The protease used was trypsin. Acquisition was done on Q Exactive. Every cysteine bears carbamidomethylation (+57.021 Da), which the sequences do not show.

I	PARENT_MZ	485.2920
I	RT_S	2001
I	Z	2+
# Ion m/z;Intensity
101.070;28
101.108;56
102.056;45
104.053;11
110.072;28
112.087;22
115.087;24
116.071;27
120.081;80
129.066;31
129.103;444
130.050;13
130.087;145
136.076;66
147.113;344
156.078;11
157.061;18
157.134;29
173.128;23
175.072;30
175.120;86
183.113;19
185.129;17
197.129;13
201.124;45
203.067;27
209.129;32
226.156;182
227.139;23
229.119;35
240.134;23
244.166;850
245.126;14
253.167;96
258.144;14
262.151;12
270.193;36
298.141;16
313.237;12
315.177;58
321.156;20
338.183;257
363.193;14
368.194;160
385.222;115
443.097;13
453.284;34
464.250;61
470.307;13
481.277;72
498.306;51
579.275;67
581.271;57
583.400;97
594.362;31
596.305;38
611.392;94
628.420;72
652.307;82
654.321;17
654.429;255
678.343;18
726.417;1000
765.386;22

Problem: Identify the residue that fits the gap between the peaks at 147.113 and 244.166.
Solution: With a residue mass of 97.053, proline (P) matches the gap of 97.053.

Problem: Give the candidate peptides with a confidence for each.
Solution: IRDLLDPK
Chance of being right: 99%

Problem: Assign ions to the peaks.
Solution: {"imm. K": 101.108, "imm. R-NH3": 112.087, "y1-H2O": 129.103, "y1-NH3": 130.087, "y1": 147.113, "internal DL-CO": 201.124, "y2-H2O": 226.156, "y2-NH3": 227.139, "internal DL": 229.119, "y2": 244.166, "b2-NH3": 253.167, "b2": 270.193, "b3-NH3": 368.194, "b3": 385.222, "a4": 470.307, "b4-NH3": 481.277, "b4": 498.306, "b5-NH3": 594.362, "b5": 611.392, "b6": 726.417}